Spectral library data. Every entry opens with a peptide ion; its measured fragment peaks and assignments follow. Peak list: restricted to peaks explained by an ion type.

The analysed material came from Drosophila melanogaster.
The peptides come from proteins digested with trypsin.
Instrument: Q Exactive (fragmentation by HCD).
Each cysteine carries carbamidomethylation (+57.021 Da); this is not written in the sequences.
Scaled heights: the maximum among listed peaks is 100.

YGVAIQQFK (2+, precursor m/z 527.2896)
136.076=100 [Y immonium]
221.092=30 [b(2)]
129.102=22 [y(1)-18]
533.274=13 [y(4)-17]
734.419=12 [y(6)]
405.213=11 [y(3)-17]
193.097=11 [a(2)]
257.125=11 [internal-QQ]
147.113=11 [y(1)]
294.181=10 [y(2)]
120.081=9 [F immonium]
228.134=9 [internal-GVA]
313.186=8 [internal-AIQ]
157.133=8 [internal-AI-28]
101.071=7 [Q immonium]
130.086=7 [y(1)-17]
532.291=7 [y(4)-18]
422.241=7 [y(3)]
550.299=6 [y(4)]
242.151=6 [internal-IQ]
663.383=6 [y(5)]
320.161=6 [b(3)]
185.129=5 [internal-AI]
157.097=5 [internal-GV]
890.508=5 [y(8)]
370.208=4 [internal-IQQ]
441.244=4 [internal-AIQQ]
Confidence: 0.99

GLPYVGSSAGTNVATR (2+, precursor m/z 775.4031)
1020.503=100 [y(11)]
136.076=96 [Y immonium]
1119.578=66 [y(12)]
175.118=57 [y(1)]
718.381=34 [y(7)]
268.165=34 [b(3)]
789.414=25 [y(8)]
171.113=20 [b(2)]
876.462=18 [y(9)]
360.190=18 [internal-PYV]
Confidence: 0.99